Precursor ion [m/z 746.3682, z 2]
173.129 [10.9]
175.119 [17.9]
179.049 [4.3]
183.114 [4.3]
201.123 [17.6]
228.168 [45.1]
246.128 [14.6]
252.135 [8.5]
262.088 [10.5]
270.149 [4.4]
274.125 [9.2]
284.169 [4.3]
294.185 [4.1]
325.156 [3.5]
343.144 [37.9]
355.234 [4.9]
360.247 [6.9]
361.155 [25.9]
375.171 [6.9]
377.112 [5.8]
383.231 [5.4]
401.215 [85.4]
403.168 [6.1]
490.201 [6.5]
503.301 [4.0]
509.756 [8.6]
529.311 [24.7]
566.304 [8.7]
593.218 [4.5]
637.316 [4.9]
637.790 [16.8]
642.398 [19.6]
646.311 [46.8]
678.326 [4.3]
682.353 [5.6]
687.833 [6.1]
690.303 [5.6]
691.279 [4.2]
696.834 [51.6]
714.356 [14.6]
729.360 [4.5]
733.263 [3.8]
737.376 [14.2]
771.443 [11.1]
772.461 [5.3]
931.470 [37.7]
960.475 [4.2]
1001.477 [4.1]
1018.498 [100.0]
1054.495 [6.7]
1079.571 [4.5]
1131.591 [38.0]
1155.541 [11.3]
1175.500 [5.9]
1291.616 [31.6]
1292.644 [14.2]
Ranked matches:
  VTC(cam)LSC(cam)ELKPER (near certain)
Modifications: carbamidomethylation on C3 and carbamidomethylation on C6
Calculated mass: 1490.7221 Da
Error: -0.2 ppm
Intensity explained: 78%
Cleavages seen: 10 of 11
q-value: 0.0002
Precursor neutral mass: 1490.722 Da
Ions assigned: y1 175.119, y3 401.215, y4 529.311, y5 642.398, y6 771.443, y7 931.470, y8 1018.498, y8++ 509.756, y9 1131.591, y9++ 566.304, y10 1291.616, y10++ 646.311, y11++ 696.834, b2 201.123, b3 361.155, y8-NH3 1001.477, y10-H2O++ 637.316, y10-NH3++ 637.790, y11-H2O++ 687.833, b2-H2O 183.114, b3-H2O 343.144, a2 173.129, precursor-H2O++ 737.376, int C(cam)L-CO 246.128, int TC(cam) 262.088, int C(cam)L 274.125, int TC(cam)L 375.171, int SC(cam)E 377.112, int C(cam)EL 403.168, int LSC(cam)E 490.201

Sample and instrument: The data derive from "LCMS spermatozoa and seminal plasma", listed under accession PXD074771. Sample species: Equus caballus. Sample details: material: spermatozoa (semen pellet). The digest was prepared with trypsin. Peptides were fragmented with HCD and the spectra were recorded on Q Exactive HF.